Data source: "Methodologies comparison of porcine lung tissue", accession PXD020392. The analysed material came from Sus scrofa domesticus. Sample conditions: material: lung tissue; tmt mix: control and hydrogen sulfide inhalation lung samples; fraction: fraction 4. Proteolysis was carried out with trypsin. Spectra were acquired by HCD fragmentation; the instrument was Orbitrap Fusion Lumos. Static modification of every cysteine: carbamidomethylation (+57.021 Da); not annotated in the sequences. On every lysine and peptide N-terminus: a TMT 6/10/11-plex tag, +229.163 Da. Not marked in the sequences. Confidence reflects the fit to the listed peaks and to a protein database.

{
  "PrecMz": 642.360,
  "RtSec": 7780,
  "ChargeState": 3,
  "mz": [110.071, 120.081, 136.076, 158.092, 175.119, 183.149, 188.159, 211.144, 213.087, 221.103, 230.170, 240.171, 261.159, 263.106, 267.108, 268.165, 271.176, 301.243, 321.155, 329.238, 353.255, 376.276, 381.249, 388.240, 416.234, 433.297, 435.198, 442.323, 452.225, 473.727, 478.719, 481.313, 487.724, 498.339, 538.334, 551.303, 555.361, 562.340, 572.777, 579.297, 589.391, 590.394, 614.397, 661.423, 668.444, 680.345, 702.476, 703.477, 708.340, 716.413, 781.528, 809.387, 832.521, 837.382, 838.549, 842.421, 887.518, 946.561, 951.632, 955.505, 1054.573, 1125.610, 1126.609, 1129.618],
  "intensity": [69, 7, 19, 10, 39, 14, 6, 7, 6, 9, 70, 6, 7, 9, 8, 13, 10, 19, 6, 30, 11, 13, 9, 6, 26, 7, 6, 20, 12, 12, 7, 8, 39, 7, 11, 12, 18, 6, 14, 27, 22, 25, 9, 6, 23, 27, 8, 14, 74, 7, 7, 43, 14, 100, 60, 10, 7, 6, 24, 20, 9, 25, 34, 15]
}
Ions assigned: {"y1 +R": 175.119, "y4 +PII": 498.339, "y5 +G": 555.361, "y6 +L": 668.444, "y7 +I": 781.528, "y8 +G": 838.549, "y9 +L": 951.632, "b2 +GE": 416.234, "b3 +Y": 579.297, "b4 +E": 708.340, "b5 +E": 837.382, "b6++ +H": 487.724, "b8++ +LG": 572.777, "y1-NH3": 158.092, "y2-NH3": 271.176, "y4-NH3": 481.313, "y5-NH3": 538.334, "b6-H2O++": 478.719, "a2": 388.240, "a3": 551.303, "a4": 680.345, "a5": 809.387, "int. PI-CO": 183.149, "int. PI": 211.144, "int. EH": 267.108, "int. LGP": 268.165, "int. ILGP": 381.249, "imm H": 110.071, "imm Y": 136.076, "whole tag": 230.170}
Sequence: GEYEEHLGILGPIIR
Conf.: 0.99
Modifications: only the fixed ones
Elemental formula: C85[13C]4H142N21[15N]O25
Theoretical neutral mass: 1924.0621 Da
Matched intensity: 65%
Bond coverage: 11 of 14
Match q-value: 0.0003
Residues the ladder does not order: G1-E2, P12-I14